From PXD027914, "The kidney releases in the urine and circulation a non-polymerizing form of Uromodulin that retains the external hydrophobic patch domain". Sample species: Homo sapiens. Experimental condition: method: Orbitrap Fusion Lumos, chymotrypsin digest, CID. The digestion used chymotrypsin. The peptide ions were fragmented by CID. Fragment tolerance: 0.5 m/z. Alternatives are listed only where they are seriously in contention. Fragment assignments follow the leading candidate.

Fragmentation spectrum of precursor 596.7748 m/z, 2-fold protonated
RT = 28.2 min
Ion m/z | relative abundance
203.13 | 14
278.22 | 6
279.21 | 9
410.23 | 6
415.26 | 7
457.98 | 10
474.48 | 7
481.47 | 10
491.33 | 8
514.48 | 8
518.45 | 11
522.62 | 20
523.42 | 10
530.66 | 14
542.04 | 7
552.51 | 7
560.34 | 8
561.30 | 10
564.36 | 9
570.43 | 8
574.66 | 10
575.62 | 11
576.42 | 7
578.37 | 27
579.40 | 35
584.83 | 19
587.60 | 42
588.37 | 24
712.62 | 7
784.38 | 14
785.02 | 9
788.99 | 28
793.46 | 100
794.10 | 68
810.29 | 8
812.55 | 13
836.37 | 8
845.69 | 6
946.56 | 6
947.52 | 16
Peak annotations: [(518.45, "y4"), (836.37, "y7 +C(cam)AS"), (561.30, "y10^2+ +ATI"), (514.48, "b10^2+"), (587.60, "parent-H2O^2+")]
Best hit: AATIC(cam)ASSHQF (confidence 0.60)